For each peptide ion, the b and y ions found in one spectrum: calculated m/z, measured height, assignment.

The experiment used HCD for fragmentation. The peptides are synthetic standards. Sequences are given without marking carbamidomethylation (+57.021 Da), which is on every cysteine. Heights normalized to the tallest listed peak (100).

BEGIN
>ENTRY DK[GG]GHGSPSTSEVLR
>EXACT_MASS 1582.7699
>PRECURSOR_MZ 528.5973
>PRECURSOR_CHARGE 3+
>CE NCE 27
#mz	I(rel)	Ion
175.119	10	y1
276.630	2	b4^2
288.203	14	y2
302.177	7	y5^2
305.141	3	b5^2
348.657	24	b6^2
352.701	9	y6^2
358.172	5	b2
387.271	34	y3
397.183	21	b7^2
415.194	1	b3
440.699	25	b8^2
444.743	59	y8^2
488.259	2	y9^2
491.223	15	b9^2
516.314	45	y4
534.739	4	b10^2
552.253	6	b4
599.260	6	b11^2
603.346	100	y5
609.274	6	b5
613.810	17	y12^2
696.306	51	b6
704.394	62	y6
791.426	36	y7
793.359	2	b7
880.391	14	b8
888.479	29	y8
981.438	5	b9
1032.532	5	y10
1068.470	1	b10
END

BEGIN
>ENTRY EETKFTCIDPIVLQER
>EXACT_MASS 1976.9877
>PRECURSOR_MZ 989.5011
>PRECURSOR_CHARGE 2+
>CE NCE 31
#mz	I(rel)	Ion
175.119	6	y1
259.092	6	b2
304.162	3	y2
360.140	6	b3
432.220	7	y3
488.235	5	b4
545.304	15	y4
635.304	15	b5
644.373	9	y5
736.351	7	b6
809.935	11	y13^2
854.509	100	y7
860.459	10	y14^2
896.382	2	b7
969.536	29	y8
1009.466	3	b8
1082.620	16	y9
1124.493	11	b9
1242.651	24	y10
1343.699	37	y11
1433.698	1	b12
1490.767	23	y12
END

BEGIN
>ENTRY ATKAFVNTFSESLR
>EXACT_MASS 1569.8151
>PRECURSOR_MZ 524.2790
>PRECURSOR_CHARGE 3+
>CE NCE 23
#mz	I(rel)	Ion
173.092	4	b2
175.119	3	y1
288.203	2	y2
296.158	5	y5^2
301.187	1	b3
366.706	6	b7^2
369.693	12	y6^2
372.224	2	b4
375.235	11	y3
417.229	19	b8^2
420.217	5	y7^2
490.764	3	b9^2
504.278	20	y4
519.293	7	b5
534.280	3	b10^2
591.310	100	y5
618.361	10	b6
699.872	4	y12^2
732.404	9	b7
738.378	23	y6
750.396	2	y13^2
833.452	14	b8
839.426	6	y7
953.469	1	y8
END

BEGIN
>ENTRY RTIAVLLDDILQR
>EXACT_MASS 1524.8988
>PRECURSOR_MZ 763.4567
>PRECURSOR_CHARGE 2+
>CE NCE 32
#mz	I(rel)	Ion
175.119	44	y1
258.156	3	b2
303.178	5	y2
327.719	2	b6^2
371.240	2	b3
384.261	3	b7^2
416.262	5	y3
442.277	4	b4
499.287	3	b9^2
529.346	100	y4
541.346	10	b5
555.830	2	b10^2
644.373	64	y5
654.430	10	b6
759.400	8	y6
767.514	7	b7
872.484	8	y7
882.541	48	b8
985.568	11	y8
997.568	77	b9
1084.636	6	y9
1110.652	14	b10
1155.673	8	y10
1223.736	11	b11
1268.757	7	y11
1351.794	12	b12
1369.805	16	y12
END

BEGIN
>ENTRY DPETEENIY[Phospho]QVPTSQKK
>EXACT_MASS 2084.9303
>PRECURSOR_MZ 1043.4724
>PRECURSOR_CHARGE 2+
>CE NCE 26
#mz	I(rel)	Ion
213.087	2	b2
275.208	3	y2
342.130	5	b3
403.266	2	y3
443.177	6	b4
490.298	5	y4
572.220	7	b5
591.346	2	y5
688.399	78	y6
693.345	1	y11^2
701.262	11	b6
757.866	3	y12^2
787.467	11	y7
815.305	6	b7
822.387	3	y13^2
872.911	20	y14^2
915.526	7	y8
928.389	20	b8
937.433	16	y15^2
985.959	100	y16^2
1158.555	20	y9
1171.419	4	b9
1271.640	6	y10
1299.478	8	b10
1385.682	10	y11
1398.546	17	b11
1514.725	4	y12
1643.768	2	y13
END

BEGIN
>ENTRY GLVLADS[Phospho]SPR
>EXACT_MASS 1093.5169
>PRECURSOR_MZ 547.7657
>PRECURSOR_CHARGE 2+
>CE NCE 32
#mz	I(rel)	Ion
171.113	73	b2
175.119	58	y1
270.181	100	b3
272.172	30	y2
359.204	20	y3
413.179	11	y7^2
641.229	17	y5
712.266	78	y6
825.350	56	y7
924.419	14	y8
END

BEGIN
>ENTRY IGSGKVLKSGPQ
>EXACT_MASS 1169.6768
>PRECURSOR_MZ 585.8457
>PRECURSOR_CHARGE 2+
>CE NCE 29
#mz	I(rel)	Ion
147.076	16	y1
171.113	13	b2
244.129	44	y2
258.145	5	b3
301.151	16	y3
315.166	6	b4
388.183	19	y4
428.766	7	y8^2
443.261	22	b5
457.277	13	y9^2
500.793	54	y10^2
512.811	6	b11^2
516.278	30	y5
529.304	100	y11^2
542.330	32	b6
629.362	56	y6
655.414	21	b7
728.430	61	y7
783.509	8	b8
856.525	8	y8
870.541	7	b9
913.547	8	y9
927.562	12	b10
1000.579	7	y10
1057.600	9	y11
END

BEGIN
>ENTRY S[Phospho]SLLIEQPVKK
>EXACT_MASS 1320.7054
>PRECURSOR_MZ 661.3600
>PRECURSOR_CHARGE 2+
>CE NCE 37
#mz	I(rel)	Ion
147.113	17	y1
255.038	12	b2
275.208	37	y2
368.122	78	b3
374.276	4	y3
421.261	3	y7^2
471.329	100	y4
477.803	5	y8^2
481.206	4	b4
534.345	2	y9^2
599.388	11	y5
728.430	54	y6
841.514	84	y7
954.598	76	y8
1067.682	3	y9
1154.714	1	y10
END

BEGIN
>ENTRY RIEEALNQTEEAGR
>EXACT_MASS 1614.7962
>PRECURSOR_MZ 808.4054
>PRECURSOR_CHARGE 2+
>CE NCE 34
#mz	I(rel)	Ion
175.119	75	y1
232.140	14	y2
270.192	13	b2
303.178	100	y3
399.235	40	b3
432.220	56	y4
477.754	13	b8^2
528.278	58	b4
561.263	10	y5
599.315	31	b5
662.310	17	y6
712.399	41	b6
790.369	27	y7
826.442	40	b7
904.412	37	y8
954.500	29	b8
1017.496	23	y9
1055.548	23	b9
1088.533	59	y10
1184.591	37	b10
1217.576	44	y11
1313.633	47	b11
1346.618	28	y12
1384.670	13	b12
1441.692	23	b13
1459.702	47	y13
END

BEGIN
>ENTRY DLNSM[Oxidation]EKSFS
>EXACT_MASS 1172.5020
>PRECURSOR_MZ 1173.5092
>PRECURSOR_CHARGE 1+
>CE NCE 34
#mz	I(rel)	Ion
229.118	34	b2
253.118	5	y2
340.150	5	y3
343.161	59	b3
430.193	63	b4
468.245	100	y4
577.229	20	b5
597.288	49	y5
706.271	28	b6
744.323	13	y6
831.355	15	y7
834.366	10	b7
921.398	36	b8
945.398	9	y8
1058.482	6	y9
1068.467	18	b9
END

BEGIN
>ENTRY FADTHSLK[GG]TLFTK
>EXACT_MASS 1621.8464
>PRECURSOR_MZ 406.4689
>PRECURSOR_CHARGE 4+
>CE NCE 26
#mz	I(rel)	Ion
147.113	33	y1
198.118	4	y3^2
219.113	34	b2
248.160	45	y2
254.660	7	y4^2
286.627	7	b5^2
334.140	10	b3
372.521	4	b9^3
395.229	100	y3
426.253	3	y6^2
459.238	4	b11^3
468.921	9	y11^3
492.600	19	y12^3
508.313	38	y4
594.840	11	y9^2
609.361	50	y5
645.364	17	y10^2
702.878	16	y11^2
772.362	4	b7
1051.615	3	y8
END

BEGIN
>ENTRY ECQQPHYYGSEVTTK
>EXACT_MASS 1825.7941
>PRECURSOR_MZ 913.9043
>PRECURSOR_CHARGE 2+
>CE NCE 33
#mz	I(rel)	Ion
147.113	17	y1
248.160	43	y2
290.081	31	b2
349.208	49	y3
418.139	14	b3
448.277	17	y4
546.198	20	b4
592.783	12	y10^2
641.309	10	y11^2
721.373	23	y7
780.309	13	b6
884.436	36	y8
943.373	16	b7
1047.499	27	y9
1106.436	9	b8
1184.558	20	y10
1250.490	7	b10
1281.611	100	y11
1379.532	12	b11
1478.600	7	b12
END